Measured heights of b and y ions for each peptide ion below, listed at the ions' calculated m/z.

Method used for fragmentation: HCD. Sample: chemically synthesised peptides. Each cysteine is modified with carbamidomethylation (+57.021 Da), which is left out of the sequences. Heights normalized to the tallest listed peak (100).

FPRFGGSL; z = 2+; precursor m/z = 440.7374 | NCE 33
<peaks>
132.102,47 [y1]
219.134,20 [y2]
245.128,2 [b2]
331.674,1 [b6^2]
367.203,12 [y7^2]
401.230,8 [b3]
480.245,2 [y5]
548.298,1 [b4]
605.319,7 [b5]
636.346,24 [y6]
662.341,34 [b6]
733.399,100 [y7]
749.373,35 [b7]
</peaks>

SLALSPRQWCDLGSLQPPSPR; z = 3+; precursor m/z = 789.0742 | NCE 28
<peaks>
175.119,3 [y1]
201.123,41 [b2]
272.160,54 [b3]
277.158,30 [y5^2]
341.188,4 [y6^2]
385.245,10 [b4]
427.248,1 [b8^2]
456.257,10 [y4]
472.277,9 [b5]
553.309,100 [y5]
600.303,2 [b10^2]
657.817,7 [b11^2]
681.368,24 [y6]
714.359,4 [b12^2]
742.869,4 [b13^2]
786.385,5 [b14^2]
794.452,11 [y7]
853.489,2 [b8]
881.484,11 [y8]
938.505,38 [y9]
947.473,38 [y16^2]
990.989,43 [y17^2]
1039.568,6 [b9]
1047.526,21 [b19^2]
1047.531,21 [y18^2]
1051.589,6 [y10]
1083.050,36 [y19^2]
1166.616,5 [y11]
1199.599,2 [b10]
1314.626,6 [b11]
1427.710,3 [b12]
1812.906,2 [b16]
</peaks>

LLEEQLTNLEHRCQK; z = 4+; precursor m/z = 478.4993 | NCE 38
<peaks>
147.113,30 [y1]
227.175,71 [b2]
275.171,3 [y2]
356.218,24 [b3]
362.182,2 [y8^3]
364.685,28 [y5^2]
429.206,24 [y6^2]
435.202,18 [y3]
485.261,21 [b4]
485.748,39 [y7^2]
542.769,54 [y8^2]
591.303,38 [y4]
593.293,100 [y9^2]
613.319,17 [b5]
649.835,31 [y10^2]
726.403,6 [b6]
728.362,86 [y5]
778.386,4 [y12^2]
842.907,3 [y13^2]
857.405,59 [y6]
970.489,21 [y7]
1084.532,12 [y8]
1185.579,6 [y9]
1298.663,2 [y10]
</peaks>

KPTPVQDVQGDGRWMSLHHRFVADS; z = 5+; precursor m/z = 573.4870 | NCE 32
<peaks>
106.050,100 [y1]
221.077,39 [y2]
226.155,53 [b2]
262.166,6 [b5^2]
292.114,11 [y3]
326.195,11 [b6^2]
327.203,39 [b3]
383.708,22 [b7^2]
391.182,7 [y4]
416.209,13 [y7^2]
424.255,52 [b4]
484.738,29 [y8^2]
523.324,92 [b5]
538.251,17 [y5]
566.948,22 [y14^3]
605.290,7 [y15^3]
624.297,45 [y16^3]
632.653,13 [b17^3]
651.382,10 [b6]
666.983,90 [y17^3]
678.339,14 [b18^3]
694.352,15 [y6]
700.006,26 [y18^3]
738.348,40 [y19^3]
766.409,65 [b7]
781.035,10 [y20^3]
831.411,35 [y7]
849.918,12 [y14^2]
935.942,19 [y16^2]
948.475,7 [b17^2]
968.470,8 [y8]
999.971,12 [y17^2]
1049.505,11 [y18^2]
</peaks>

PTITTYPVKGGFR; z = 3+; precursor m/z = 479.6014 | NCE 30
<peaks>
175.119,22 [y1]
199.108,38 [b2]
282.666,6 [y5^2]
380.727,50 [y7^2]
436.230,43 [y4]
462.259,25 [y8^2]
512.782,20 [y9^2]
514.287,7 [b5]
563.306,100 [y10^2]
564.325,51 [y5]
619.848,85 [y11^2]
663.394,10 [y6]
670.372,95 [y12^2]
677.350,21 [b6]
760.446,64 [y7]
923.510,8 [y8]
1024.557,8 [y9]
1125.605,9 [y10]
</peaks>